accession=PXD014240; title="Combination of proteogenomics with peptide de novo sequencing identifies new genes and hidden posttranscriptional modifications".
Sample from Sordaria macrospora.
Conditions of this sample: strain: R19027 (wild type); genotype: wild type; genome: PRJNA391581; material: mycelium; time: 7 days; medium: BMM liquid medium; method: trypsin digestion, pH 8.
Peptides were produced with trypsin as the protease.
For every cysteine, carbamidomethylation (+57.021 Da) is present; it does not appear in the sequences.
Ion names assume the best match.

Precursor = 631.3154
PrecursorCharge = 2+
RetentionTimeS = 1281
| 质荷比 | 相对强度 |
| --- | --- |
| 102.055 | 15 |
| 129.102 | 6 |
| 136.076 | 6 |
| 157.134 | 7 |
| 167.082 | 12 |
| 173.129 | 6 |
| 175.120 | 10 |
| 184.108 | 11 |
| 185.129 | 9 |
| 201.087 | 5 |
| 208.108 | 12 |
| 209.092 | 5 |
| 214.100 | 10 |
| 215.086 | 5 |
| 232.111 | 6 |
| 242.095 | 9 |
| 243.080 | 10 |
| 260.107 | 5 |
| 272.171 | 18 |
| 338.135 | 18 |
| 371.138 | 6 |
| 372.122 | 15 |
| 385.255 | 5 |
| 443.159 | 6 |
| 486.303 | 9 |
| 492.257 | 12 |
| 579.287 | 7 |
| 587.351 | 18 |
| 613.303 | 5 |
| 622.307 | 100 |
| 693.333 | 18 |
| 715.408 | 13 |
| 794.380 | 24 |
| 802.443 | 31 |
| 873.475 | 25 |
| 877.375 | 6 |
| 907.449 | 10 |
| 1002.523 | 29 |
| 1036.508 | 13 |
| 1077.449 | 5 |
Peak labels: 102.055 [E immonium]; 175.120 [y1]; 201.087 [int EA]; 232.111 [a2]; 242.095 [b2-H2O]; 243.080 [b2-NH3]; 260.107 [b2]; 272.171 [y2]; 371.138 [b3-H2O]; 372.122 [b3-NH3]; 385.255 [y3]; 443.159 [b4-NH3]; 486.303 [y4]; 587.351 [y5]; 622.307 [p-H2O^2+]; 715.408 [y6]; 802.443 [y7]; 873.475 [y8]; 877.375 [b8]; 1002.523 [y9]
First choice: QMEASQTTLPR
Confidence in the match: almost certain, 99%
Monoisotopic mass: 1260.6132 Da
Precursor error: +2.4 ppm
Matched intensity: 63%
Cleavages seen: 9 of 10
Organism: Sordaria macrospora
Precursor neutral mass: 1260.616 Da
Order not fixed by the main ion series: Q1-M2
Apparently also in the isolation window: QPELTNSPGYR/2 at m/z 631.31, with 492.257 [y4]; 579.287 [y5]; 693.333 [y6]; 794.380 [y7]; 1036.508 [y9]